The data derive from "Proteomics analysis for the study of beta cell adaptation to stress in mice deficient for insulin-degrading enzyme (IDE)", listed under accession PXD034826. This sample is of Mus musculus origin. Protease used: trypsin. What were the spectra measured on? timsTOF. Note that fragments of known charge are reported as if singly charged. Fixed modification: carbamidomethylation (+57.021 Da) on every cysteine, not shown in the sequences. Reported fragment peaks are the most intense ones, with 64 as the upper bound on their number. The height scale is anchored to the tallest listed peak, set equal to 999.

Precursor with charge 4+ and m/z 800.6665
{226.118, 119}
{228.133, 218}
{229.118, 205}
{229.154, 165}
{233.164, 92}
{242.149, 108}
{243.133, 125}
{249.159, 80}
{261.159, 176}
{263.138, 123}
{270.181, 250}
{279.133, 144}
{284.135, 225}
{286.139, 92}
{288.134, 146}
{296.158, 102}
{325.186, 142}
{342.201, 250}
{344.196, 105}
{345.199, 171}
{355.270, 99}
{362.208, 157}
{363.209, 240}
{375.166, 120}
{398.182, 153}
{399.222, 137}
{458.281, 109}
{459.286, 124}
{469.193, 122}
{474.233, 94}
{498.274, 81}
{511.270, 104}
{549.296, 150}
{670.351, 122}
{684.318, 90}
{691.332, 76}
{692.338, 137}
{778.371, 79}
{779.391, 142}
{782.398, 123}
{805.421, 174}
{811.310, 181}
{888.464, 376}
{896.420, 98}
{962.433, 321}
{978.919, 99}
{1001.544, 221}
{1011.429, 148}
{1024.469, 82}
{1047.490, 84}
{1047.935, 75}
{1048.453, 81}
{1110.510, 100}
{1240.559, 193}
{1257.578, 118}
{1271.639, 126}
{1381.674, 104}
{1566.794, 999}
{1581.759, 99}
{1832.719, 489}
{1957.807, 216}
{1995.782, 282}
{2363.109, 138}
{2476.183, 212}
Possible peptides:
1) LVGILDILDEENRLPQPSDQHFTSVVHQ | 0.60
Neutral mass: 3198.637 Da
What each peak is:
{226.118, 119} <?>
{228.133, 218} <?>
{229.118, 205} <?>
{229.154, 165} <?>
{233.164, 92} <?>
{242.149, 108} <?>
{243.133, 125} <?>
{249.159, 80} <?>
{261.159, 176} <?>
{263.138, 123} <?>
{270.181, 250} <b3>
{279.133, 144} <?>
{284.135, 225} <y2>
{286.139, 92} <?>
{288.134, 146} <?>
{296.158, 102} <?>
{325.186, 142} <?>
{342.201, 250} <?>
{344.196, 105} <?>
{345.199, 171} <?>
{355.270, 99} <?>
{362.208, 157} <?>
{363.209, 240} <?>
{375.166, 120} <?>
{398.182, 153} <?>
{399.222, 137} <?>
{458.281, 109} <?>
{459.286, 124} <?>
{469.193, 122} <?>
{474.233, 94} <?>
{498.274, 81} <?>
{511.270, 104} <?>
{549.296, 150} <?>
{670.351, 122} <y6>
{684.318, 90} <?>
{691.332, 76} <y12²⁺>
{692.338, 137} <?>
{778.371, 79} <?>
{779.391, 142} <?>
{782.398, 123} <?>
{805.421, 174} <?>
{811.310, 181} <?>
{888.464, 376} <?>
{896.420, 98} <?>
{962.433, 321} <?>
{978.919, 99} <?>
{1001.544, 221} <?>
{1011.429, 148} <?>
{1024.469, 82} <?>
{1047.490, 84} <?>
{1047.935, 75} <?>
{1048.453, 81} <?>
{1110.510, 100} <?>
{1240.559, 193} <?>
{1257.578, 118} <?>
{1271.639, 126} <?>
{1381.674, 104} <?>
{1566.794, 999} <?>
{1581.759, 99} <?>
{1832.719, 489} <?>
{1957.807, 216} <?>
{1995.782, 282} <?>
{2363.109, 138} <y20>
{2476.183, 212} <y21>